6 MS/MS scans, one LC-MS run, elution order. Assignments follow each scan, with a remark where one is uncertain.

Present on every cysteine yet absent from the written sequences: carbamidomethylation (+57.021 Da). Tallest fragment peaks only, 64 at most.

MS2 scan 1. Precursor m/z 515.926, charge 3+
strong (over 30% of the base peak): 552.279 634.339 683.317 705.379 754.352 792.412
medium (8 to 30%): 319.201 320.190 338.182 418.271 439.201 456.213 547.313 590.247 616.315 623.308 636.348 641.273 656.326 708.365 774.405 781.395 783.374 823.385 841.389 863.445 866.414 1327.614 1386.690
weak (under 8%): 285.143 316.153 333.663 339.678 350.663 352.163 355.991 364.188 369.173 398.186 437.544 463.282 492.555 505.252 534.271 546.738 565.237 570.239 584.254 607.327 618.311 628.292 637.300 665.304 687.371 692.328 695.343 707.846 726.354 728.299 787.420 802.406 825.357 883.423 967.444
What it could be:
#1 LSHVDMASASEVTAK, 99%
Share of listed intensity explained: 65%
Bond coverage: 9 of 14
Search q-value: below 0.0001
Organism: Flavobacterium johnsoniae
Peaks accounted for:
internal SEV: 316.15
y3: 319.20
b3: 338.18
internal HVD: 352.16
y4: 418.27
b5-H2O: 534.27
y11-NH3^2: 546.74
y5: 547.31
b5: 552.28
y6: 634.34
b6-H2O: 665.30
b6: 683.32
y7-H2O: 687.37
y7: 705.38
y14-H2O^2: 707.85
b7: 754.35
y8-H2O: 774.41
y8: 792.41
b8-H2O: 823.39
b8: 841.39
y9: 863.45
y13-H2O: 1327.61

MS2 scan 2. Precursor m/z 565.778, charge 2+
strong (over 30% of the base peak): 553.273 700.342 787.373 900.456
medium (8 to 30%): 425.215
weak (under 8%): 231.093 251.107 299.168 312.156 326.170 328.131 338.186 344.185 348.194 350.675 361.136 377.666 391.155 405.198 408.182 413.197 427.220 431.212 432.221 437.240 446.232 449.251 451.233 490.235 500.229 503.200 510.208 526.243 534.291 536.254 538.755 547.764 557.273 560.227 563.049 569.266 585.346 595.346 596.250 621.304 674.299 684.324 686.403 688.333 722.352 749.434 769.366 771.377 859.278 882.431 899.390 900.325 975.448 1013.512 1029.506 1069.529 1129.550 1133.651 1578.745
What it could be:
#1 TELSFQSYR, 99%
Share of listed intensity explained: 80%
Bond coverage: 7 of 8
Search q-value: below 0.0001
Organism: Flavobacterium johnsoniae
Peaks accounted for:
b2: 231.09
b3-H2O: 326.17
y2: 338.19
b3: 344.19
internal LSF: 348.19
y5^2: 350.68
y3-NH3: 408.18
b4-H2O: 413.20
y3: 425.22
b4: 431.21
y4-NH3: 536.25
y4: 553.27
parent-NH3^2: 557.27
b6-H2O: 688.33
y5: 700.34
y6-H2O: 769.37
y6: 787.37
y7: 900.46
y8: 1029.51

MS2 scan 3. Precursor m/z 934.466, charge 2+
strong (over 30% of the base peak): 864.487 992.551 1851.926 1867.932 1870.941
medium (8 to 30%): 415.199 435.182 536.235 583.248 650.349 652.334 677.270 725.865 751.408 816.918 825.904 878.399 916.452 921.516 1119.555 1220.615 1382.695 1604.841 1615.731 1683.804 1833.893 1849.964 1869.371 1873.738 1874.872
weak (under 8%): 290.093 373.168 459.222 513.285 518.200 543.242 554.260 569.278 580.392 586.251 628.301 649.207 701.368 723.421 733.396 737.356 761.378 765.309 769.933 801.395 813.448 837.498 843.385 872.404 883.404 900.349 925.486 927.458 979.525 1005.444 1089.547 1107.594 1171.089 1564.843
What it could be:
#1 IATEATSSEGIASFQLDK, 90%
Share of listed intensity explained: 9%
Bond coverage: 5 of 17
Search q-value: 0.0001
Organism: Flavobacterium johnsoniae
Peaks accounted for:
y5: 650.35
b8: 761.38
b9-H2O: 872.40
y8: 921.52
parent-H2O^2: 925.49
y10: 1107.59
y13: 1382.70
y16: 1683.80

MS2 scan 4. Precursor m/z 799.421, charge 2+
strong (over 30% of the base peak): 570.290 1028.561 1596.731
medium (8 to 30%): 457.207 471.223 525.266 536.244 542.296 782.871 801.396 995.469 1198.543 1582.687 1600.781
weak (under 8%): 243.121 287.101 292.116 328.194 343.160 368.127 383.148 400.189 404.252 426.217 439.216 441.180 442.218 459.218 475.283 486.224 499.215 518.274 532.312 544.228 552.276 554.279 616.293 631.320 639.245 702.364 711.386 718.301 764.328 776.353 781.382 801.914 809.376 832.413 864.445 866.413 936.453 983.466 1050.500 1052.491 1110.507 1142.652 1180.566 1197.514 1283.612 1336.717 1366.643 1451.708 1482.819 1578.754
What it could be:
#1 VDQNIPIEDVAGTVK, 90%
Share of listed intensity explained: 41%
Bond coverage: 5 of 14
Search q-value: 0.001
Organism: Flavobacterium johnsoniae
Peaks accounted for:
b3: 343.16
y4: 404.25
b4: 457.21
internal DQNI: 471.22
y5: 475.28
a5: 542.30
b5-H2O: 552.28
internal PIEDV: 554.28
b5: 570.29
y8-NH3: 801.40
y10: 1028.56

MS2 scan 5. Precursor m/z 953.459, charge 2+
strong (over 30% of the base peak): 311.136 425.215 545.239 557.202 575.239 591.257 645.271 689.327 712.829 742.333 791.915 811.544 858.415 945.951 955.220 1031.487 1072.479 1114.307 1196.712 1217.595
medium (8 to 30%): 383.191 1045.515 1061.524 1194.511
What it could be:
#1 NVDNFVSVMLYEANYK, 60%
Peaks accounted for:
b3-H2O: 311.14
b6: 689.33
b8-NH3: 858.42
y8: 1031.49
y10: 1217.60

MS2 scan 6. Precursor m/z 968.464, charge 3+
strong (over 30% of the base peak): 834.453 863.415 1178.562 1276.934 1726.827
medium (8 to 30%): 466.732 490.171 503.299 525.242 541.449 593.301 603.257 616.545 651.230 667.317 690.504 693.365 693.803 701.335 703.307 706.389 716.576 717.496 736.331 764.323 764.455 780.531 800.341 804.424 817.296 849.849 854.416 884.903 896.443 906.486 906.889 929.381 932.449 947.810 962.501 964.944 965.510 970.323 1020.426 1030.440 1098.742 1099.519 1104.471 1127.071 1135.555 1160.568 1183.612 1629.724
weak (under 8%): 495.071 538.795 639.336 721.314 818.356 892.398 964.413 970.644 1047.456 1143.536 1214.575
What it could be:
#1 LMNTENNFTLPGADM(+15.99)YLGAQLFDGVR, 90%
Share of listed intensity explained: 22%
Bond coverage: 7 of 25
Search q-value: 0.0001
Organism: Flavobacterium johnsoniae
Peaks accounted for:
y5: 593.30
b6: 703.31
y6: 706.39
y7: 834.45
y16-H2O^2: 854.42
y16^2: 863.42
y9: 962.50
b8: 964.41
b9-H2O: 1047.46
b10: 1178.56

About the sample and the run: The sample analysed here came from Flavobacterium johnsoniae. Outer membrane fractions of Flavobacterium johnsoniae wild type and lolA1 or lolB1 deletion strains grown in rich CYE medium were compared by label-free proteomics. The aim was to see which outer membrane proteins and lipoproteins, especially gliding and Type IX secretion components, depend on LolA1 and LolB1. Proteolysis was carried out with trypsin. The mass spectrometer was timsTOF Pro.